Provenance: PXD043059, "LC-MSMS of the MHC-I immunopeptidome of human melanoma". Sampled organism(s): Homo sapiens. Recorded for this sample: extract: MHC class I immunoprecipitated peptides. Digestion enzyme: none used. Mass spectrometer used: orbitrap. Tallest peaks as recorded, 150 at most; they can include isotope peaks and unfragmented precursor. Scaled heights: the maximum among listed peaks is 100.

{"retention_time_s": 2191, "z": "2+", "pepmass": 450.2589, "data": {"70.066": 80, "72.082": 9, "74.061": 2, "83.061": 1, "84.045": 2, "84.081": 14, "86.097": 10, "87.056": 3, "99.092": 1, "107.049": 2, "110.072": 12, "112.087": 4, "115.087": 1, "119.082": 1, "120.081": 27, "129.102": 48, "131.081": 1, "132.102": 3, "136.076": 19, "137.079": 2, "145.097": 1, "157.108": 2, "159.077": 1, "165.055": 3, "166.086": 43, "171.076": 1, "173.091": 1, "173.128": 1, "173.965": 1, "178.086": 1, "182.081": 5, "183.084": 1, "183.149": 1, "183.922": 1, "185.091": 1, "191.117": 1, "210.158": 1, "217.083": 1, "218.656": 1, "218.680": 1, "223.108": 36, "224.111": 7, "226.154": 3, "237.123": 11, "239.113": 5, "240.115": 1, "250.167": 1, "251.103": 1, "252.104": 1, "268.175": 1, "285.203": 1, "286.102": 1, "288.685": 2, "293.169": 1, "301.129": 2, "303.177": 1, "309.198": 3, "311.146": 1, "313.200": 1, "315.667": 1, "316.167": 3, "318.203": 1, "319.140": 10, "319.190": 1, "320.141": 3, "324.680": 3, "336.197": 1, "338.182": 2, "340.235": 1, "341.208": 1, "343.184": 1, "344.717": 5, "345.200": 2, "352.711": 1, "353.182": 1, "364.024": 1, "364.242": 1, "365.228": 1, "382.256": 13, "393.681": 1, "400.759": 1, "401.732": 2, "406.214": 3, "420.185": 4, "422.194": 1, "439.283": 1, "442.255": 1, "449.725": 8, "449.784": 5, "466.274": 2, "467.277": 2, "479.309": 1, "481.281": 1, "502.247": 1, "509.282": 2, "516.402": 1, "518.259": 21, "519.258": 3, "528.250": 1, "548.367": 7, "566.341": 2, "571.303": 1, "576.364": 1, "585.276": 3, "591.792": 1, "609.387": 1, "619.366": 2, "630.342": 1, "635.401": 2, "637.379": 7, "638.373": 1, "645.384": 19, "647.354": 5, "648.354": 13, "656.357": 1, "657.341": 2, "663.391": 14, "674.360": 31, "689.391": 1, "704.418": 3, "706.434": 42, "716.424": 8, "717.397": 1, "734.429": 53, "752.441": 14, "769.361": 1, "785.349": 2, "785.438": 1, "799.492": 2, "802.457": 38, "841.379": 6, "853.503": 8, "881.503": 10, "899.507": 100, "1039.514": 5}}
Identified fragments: 166.086 y1; 237.123 y2; 518.259 y5; 674.360 y6; 802.457 y7; 401.732 y7(2+); 226.154 b2; 382.256 b3; 479.309 b4; 576.364 b5; 288.685 b5(2+); 663.391 b6; 734.429 b7; 657.341 y6-NH3; 364.242 b3-H2O; 365.228 b3-NH3; 645.384 b6-H2O; 716.424 b7-H2O; 717.397 b7-NH3; 548.367 a5; 635.401 a6; 706.434 a7; 899.507 prec; 131.081 internal-SA-CO; 159.077 internal-SA; 185.091 internal-PS; 285.203 internal-KR; 353.182 internal-PPSA; 70.066 imm(P); 84.081 imm(K-NH3); 112.087 imm(R-NH3); 120.081 imm(F); 519.258 y5 M+1
Best hit: PKRPPSAF, probability 99%
Modifications: none | Formula: C42H66N12O10 | Theoretical neutral mass: 898.5025 Da | Precursor error: +0.8 ppm | Bonds covered: 7 of 7 | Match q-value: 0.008